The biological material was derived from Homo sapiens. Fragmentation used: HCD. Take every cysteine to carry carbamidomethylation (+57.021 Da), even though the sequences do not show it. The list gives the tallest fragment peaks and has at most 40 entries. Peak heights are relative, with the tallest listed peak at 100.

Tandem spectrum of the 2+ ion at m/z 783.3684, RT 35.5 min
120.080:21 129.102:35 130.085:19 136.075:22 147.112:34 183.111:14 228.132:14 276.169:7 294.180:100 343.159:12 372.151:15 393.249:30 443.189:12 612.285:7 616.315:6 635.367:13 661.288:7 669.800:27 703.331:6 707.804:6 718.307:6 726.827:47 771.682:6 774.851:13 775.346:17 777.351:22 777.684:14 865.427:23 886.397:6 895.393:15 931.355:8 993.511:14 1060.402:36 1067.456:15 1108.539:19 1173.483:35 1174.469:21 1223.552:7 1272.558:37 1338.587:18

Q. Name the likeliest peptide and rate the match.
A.
1. LNDDDKDDEIVFK 99%

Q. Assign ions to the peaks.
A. 120.080 imm F, 129.102 y1-H2O, 130.085 y1-NH3, 147.112 y1, 228.132 b2, 276.169 y2-H2O, 294.180 y2, 343.159 b3, 393.249 y3, 612.285 y10++, 635.367 y5, 661.288 y11-NH3++, 669.800 y11++, 718.307 y12-NH3++, 726.827 y12++, 774.851 precursor-NH3++, 775.346 precursor-NH3++ isotope, 865.427 y7, 931.355 b8, 993.511 y8, 1060.402 b9, 1108.539 y9, 1173.483 b10, 1223.552 y10, 1272.558 b11, 1338.587 y11

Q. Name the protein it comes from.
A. MKI67 FHA domain-interacting nucleolar phosphoprotein (NIFK, Q9BYG3), residues 252 to 264.

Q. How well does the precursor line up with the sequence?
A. The error is -2.2 ppm, given a calculated m/z of 783.3701.

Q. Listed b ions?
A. b2, b3, b8, b9, b10 and b11.

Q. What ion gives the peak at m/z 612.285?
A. Peak at m/z 612.285, assigned y10++: the last 10 residues (DDKDDEIVFK), charge 2+.